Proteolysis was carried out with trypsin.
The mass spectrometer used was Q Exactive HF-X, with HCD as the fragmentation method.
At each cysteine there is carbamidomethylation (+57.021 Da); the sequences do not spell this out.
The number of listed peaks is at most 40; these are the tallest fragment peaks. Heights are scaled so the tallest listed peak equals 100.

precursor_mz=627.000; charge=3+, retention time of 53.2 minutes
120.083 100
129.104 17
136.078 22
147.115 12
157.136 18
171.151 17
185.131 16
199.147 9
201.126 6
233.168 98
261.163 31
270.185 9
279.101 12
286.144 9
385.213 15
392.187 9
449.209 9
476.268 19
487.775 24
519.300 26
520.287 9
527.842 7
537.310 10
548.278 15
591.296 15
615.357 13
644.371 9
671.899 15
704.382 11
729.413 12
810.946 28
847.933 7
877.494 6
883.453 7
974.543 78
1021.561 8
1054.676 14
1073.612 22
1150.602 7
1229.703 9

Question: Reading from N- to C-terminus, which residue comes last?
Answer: Arginine, R.

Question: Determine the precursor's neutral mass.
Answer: The value is 1877.978 Da, the product of (m/z − 1.00728) and 3.

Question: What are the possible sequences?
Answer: LAEADTKEGFLLDGFPR
Confidence: very high
Could also be: n/a

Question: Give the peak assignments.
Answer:
476.27 → y4
591.30 → y5
704.38 → y6
1021.56 → y9
1150.60 → y10
847.93 → y15^2
883.45 → y16^2
185.13 → b2
385.21 → b4
157.14 → a2
286.14 → int(LDG)
120.08 → imm. F
Apparently also in the isolation window: FLYDLGVVPTKEPFQK, charge 3, m/z 627.68; its peaks: y1 147.12, b2 261.16, y4 519.30, y7 877.49, y8 974.54, y9 1073.61, y11 1229.70